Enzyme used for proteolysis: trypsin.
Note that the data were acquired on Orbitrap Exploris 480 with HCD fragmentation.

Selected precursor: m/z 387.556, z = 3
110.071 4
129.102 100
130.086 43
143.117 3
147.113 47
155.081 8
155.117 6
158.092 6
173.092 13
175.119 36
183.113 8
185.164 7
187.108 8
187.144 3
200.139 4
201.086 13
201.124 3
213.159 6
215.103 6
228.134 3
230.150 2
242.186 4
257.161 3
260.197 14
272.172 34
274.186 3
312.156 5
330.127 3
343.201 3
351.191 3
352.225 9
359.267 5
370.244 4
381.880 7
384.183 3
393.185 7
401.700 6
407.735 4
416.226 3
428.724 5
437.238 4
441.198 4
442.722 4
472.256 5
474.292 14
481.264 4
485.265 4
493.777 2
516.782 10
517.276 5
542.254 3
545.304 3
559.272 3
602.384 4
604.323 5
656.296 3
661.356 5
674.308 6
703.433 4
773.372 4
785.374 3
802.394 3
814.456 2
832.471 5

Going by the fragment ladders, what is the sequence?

Precursor m/z 387.556, charge 3+, neutral mass 1159.646 Da.

With water plus a proton (19.018) as the starting point, the y ladder from the C-terminus reads:
y1 147.113: +128.095 = K
y2 260.197: +113.084 = L/I
y3 359.267: +99.070 = V
y4 474.292: +115.025 = D
y5 602.384: +128.092 = K
y6 703.433: +101.049 = T
y7 832.471: +129.038 = E
The gap from the last y ion to the whole peptide (MH+) is 328.18, which corresponds to residues left unassigned

b series, N-terminal residue first, counted from a proton (1.007):
b2 200.139: +199.132 = maybe A + K; order not shown
b ion 559.272: +359.133 = residues left unassigned
b ion 802.394: +243.122 = maybe D + K, or R + S; order not shown
Spacing between the final b ion and MH+ minus water: 340.25 = residues left unassigned

Given the precursor mass, the b ion at 200.139 and the y ion at 832.471 break bonds that are 129.05 apart: E

Putting the steps together: (199.132 Da)EETKDVLK. This is not a full sequence. Any L could be I.

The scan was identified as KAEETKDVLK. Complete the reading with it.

199.132: KA, 199.132 by calculation
Its calculated mass is 1159.645 Da, and the precursor gives 1159.646.

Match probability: 99%
Matched peaks: 147.113 y(1) | 260.197 y(2) | 359.267 y(3) | 474.292 y(4) | 602.384 y(5) | 703.433 y(6) | 352.225 y(6) 2+ | 832.471 y(7) | 481.264 y(8) 2+ | 516.782 y(9) 2+ | 200.139 b(2) | 559.272 b(5) | 802.394 b(7) | 401.700 b(7) 2+ | 129.102 y(1)-H2O | 130.086 y(1)-NH3 | 242.186 y(2)-H2O | 407.735 y(7)-H2O 2+ | 472.256 y(8)-H2O 2+ | 183.113 b(2)-NH3 | 312.156 b(3)-NH3 | 441.198 b(4)-NH3 | 785.374 b(7)-NH3 | 393.185 b(7)-NH3 2+ | 442.722 b(8)-NH3 2+ | 381.880 prec-NH3 3+ | 173.092 int(AE-CO) | 185.164 int(VL-CO) | 187.108 int(DV-CO) | 201.086 int(AE) | 213.159 int(VL) | 215.103 int(DV) | 230.150 int(TK) | 330.127 int(AEE)